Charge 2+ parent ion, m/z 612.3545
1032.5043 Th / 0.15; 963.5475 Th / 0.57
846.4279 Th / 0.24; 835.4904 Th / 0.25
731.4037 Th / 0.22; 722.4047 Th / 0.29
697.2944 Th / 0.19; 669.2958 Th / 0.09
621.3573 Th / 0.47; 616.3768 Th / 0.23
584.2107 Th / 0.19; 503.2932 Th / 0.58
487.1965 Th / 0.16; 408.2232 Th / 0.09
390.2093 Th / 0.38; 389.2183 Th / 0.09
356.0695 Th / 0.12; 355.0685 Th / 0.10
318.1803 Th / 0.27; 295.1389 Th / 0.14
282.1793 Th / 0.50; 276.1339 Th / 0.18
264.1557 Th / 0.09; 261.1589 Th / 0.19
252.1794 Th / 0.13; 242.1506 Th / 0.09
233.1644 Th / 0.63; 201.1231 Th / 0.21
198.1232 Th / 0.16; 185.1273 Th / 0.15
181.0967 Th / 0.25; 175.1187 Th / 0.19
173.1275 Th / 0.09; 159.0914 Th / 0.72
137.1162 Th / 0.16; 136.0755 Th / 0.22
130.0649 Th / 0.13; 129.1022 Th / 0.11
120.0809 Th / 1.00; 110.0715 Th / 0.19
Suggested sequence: LFGALTPLEPR[Label:13C(6)15N(4)] [0.99]
Modified residues: a heavy SILAC label on R11; Formula: C51[13C]6H92N10[15N]4O15; Calculated monoisotopic mass: 1222.6949 Da; Mass error: -0.4 ppm; Matched intensity: 46%; Backbone bonds with an ion: 7 of 10; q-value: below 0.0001; From protein: AP-3 complex subunit delta-1 (AP3D1, O14617); Location: 244-254; Precursor neutral mass: 1222.694 Da; Order taken from the database: L1-F2, P7-E9
Interpreted peaks:
- immonium F, 120.0809
- a2, 233.1644
- y9, 963.5475
- y2, 282.1793
- y5, 621.3573
- y6, 722.4047
- b3, 318.1803
- y7, 835.4904
- b2, 261.1589
- FGA internal, 276.1339
- y1, 185.1273
- b4, 389.2183
- GAL internal, 242.1506

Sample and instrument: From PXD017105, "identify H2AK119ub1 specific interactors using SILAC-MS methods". The sample under study is from Homo sapiens. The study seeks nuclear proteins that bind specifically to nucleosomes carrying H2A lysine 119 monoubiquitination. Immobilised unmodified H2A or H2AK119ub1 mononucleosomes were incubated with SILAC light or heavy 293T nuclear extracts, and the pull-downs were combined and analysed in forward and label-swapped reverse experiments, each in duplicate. Sample conditions: strain: HEK293T; material: nuclear extract pull-down; extract: mononucleosome pull-down, in-gel digest; bait: H2AK119ub1 mononucleosome and unmodified H2A mononucleosome mixed. The protease used was trypsin. Measured on Q Exactive (HCD).